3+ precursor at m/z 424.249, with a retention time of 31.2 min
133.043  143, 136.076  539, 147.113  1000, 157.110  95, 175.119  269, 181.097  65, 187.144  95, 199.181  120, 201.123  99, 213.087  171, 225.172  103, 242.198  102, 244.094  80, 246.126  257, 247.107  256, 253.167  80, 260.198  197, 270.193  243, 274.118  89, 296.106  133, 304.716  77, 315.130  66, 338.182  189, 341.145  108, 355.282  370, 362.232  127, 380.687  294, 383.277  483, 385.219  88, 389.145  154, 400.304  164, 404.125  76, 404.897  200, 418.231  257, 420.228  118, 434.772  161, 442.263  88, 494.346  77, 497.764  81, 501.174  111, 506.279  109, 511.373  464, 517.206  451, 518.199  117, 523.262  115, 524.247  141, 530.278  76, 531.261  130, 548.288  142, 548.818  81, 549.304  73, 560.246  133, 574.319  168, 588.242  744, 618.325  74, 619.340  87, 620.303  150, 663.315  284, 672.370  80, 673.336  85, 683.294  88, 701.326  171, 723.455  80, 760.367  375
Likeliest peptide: RIIKPDQC(cam)IK (prob. 99%)
Mods: carbamidomethylation on C8 | Formula: C55H99N17O15S | Calculated monoisotopic mass: 1269.7227 Da | Source protein: Transferrin (692564, O97158) | Protein's organism: Bombyx mori | Precursor neutral mass: 1269.725 Da
Peaks accounted for:
133.043  143 (imm. C(cam)), 136.076  539 (?), 147.113  1000 (y1), 157.110  95 (?), 175.119  269 (?), 181.097  65 (?), 187.144  95 (?), 199.181  120 (?), 201.123  99 (?), 213.087  171 (int(PD)), 225.172  103 (?), 242.198  102 (a2), 244.094  80 (int(DQ)), 246.126  257 (?), 247.107  256 (?), 253.167  80 (b2-17), 260.198  197 (y2), 270.193  243 (b2), 274.118  89 (?), 296.106  133 (?), 304.716  77 (b5^2), 315.130  66 (?), 338.182  189 (?), 341.145  108 (int(PDQ)), 355.282  370 (a3), 362.232  127 (b6^2), 380.687  294 (y6^2), 383.277  483 (b3), 385.219  88 (?), 389.145  154 (?), 400.304  164 (?), 404.125  76 (int(DQC(cam))), 404.897  200 (?), 418.231  257 (?), 420.228  118 (y3), 434.772  161 (?), 442.263  88 (?), 494.346  77 (b4-17), 497.764  81 (b8-17^2), 501.174  111 (int(PDQC(cam))), 506.279  109 (b8^2), 511.373  464 (b4), 517.206  451 (int(DQC(cam)I)), 518.199  117 (?), 523.262  115 (?), 524.247  141 (?), 530.278  76 (y4-18), 531.261  130 (y4-17), 548.288  142 (y4), 548.818  81 (y9-18^2), 549.304  73 (y9-17^2), 560.246  133 (?), 574.319  168 (?), 588.242  744 (?), 618.325  74 (?), 619.340  87 (?), 620.303  150 (?), 663.315  284 (y5), 672.370  80 (?), 673.336  85 (?), 683.294  88 (?), 701.326  171 (?), 723.455  80 (b6), 760.367  375 (y6)

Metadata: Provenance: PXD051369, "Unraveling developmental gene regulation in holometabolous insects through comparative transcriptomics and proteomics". In terms of species, the sample is from Bombyx mori. Conditions of this sample: material: whole animal; time: pupa, day 3 post-pupation; stage: pupa. Proteins were subjected to digestion with trypsin. Precursors were fragmented using HCD; instrument: Orbitrap Exploris 480.